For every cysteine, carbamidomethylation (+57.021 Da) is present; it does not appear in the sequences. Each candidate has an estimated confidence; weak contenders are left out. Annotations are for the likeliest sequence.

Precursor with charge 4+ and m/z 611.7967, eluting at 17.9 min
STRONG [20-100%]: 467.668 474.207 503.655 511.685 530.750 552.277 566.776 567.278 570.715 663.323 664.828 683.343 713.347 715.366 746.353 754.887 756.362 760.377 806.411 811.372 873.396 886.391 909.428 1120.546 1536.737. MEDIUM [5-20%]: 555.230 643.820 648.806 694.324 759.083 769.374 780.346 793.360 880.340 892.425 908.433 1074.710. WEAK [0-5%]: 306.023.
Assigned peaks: 530.750: b9²⁺, 552.277: y15³⁺, 648.806: y11-NH3²⁺, 663.323: b12²⁺, 683.343: y5, 760.377: b14-NH3²⁺, 811.372: y6, 908.433: y7, 1536.737: b14
Call: YRPGRCVGNAPPPNPQGCYRK (0.90)
Modifications: only the fixed ones
Theoretical neutral mass: 2443.1750 Da
Error: -7.1 ppm
Matched intensity: 34%
Order not shown by the fragments: Y1-C6, V7-N9, A10-P12, P13-N14, G17-K21

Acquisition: The sample was prepared from Zeuxo ezoensis. Peptides were generated by digestion with trypsin. MS instrument: timsTOF Pro.